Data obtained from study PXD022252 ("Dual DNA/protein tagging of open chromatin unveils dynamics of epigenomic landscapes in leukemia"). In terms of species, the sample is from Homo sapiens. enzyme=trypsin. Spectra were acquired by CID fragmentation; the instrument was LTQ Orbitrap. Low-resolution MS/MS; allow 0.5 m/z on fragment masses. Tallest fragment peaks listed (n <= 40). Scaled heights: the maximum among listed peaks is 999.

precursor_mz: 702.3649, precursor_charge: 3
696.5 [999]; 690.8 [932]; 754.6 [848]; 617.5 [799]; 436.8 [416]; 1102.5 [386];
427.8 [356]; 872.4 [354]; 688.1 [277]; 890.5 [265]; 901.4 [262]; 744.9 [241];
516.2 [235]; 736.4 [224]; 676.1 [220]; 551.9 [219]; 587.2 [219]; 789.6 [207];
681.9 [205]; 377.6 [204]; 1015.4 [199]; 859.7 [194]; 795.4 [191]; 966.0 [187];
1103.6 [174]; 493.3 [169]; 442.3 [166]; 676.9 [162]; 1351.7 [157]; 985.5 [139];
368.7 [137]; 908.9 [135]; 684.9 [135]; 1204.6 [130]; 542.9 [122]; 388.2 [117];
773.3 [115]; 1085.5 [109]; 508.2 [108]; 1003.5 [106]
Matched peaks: y6^2 = 377.6; y3 = 388.2; y8^2 = 508.2; y4 = 516.2; y9-18^2 = 542.9; y9^2 = 551.9; b3 = 587.2; y5 = 617.5; b10^2 = 676.1; p-18^3 = 696.5; b11^2 = 744.9; y6 = 754.6; b5 = 789.6; b12^2 = 795.4; b13^2 = 859.7; b6 = 890.5; y7 = 901.4; b14^2 = 908.9; b15^2 = 966.0; b7-18 = 985.5; b7 = 1003.5; y8 = 1015.4; y9-17 = 1085.5; y9 = 1102.5; y9 iso1 = 1103.6; b9 = 1204.6; b10 = 1351.7
What it could be:
1. (+229.16)-DIETTTISNFHTQVNR, 0.99
Modified residues: a TMT 6/10/11-plex tag on the N-terminus
Formula: C87[13C]4H146N25[15N]O31
Calculated monoisotopic mass: 2104.0752 Da
Bond coverage: 12 of 15
Species: Homo sapiens
Residues whose order the peaks leave open: D1-E3